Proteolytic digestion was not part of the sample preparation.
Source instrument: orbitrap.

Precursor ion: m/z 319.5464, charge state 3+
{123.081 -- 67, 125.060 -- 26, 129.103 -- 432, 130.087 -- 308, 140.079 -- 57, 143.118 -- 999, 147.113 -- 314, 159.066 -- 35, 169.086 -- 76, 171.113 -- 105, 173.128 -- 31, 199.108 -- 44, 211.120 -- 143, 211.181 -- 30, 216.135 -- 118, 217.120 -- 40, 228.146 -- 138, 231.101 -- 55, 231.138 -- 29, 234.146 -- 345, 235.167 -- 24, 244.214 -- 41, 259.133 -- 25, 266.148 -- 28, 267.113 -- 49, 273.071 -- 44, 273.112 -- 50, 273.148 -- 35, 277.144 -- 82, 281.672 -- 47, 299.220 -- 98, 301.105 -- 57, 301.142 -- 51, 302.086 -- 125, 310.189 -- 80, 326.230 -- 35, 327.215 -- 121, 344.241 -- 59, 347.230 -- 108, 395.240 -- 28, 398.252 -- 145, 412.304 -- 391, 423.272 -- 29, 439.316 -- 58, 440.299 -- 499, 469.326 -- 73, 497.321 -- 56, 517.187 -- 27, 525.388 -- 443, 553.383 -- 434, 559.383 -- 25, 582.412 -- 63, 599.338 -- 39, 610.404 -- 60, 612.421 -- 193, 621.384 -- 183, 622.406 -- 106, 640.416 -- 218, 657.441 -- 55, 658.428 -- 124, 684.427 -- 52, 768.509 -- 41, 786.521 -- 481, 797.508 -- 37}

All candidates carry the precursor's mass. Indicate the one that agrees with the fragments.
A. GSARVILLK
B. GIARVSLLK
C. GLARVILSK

The answer is C. b and y ion matches: 1 for A, 6 for B and 9 for C.

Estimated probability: 99%
Fragment ions: 143.118 (a2) | 440.299 (int. LARV) | 786.521 (y7) | 129.103 (y1-18) | 234.146 (y2) | 147.113 (y1) | 130.087 (y1-17) | 398.252 (b4) | 327.215 (int. ARV) | 216.135 (y2-18) | 347.230 (y3) | 171.113 (b2) | 469.326 (a5) | 582.412 (a6) | 610.404 (b6) | 497.321 (b5) | 768.509 (y7-18) | 217.120 (y2-17) | 559.383 (y5)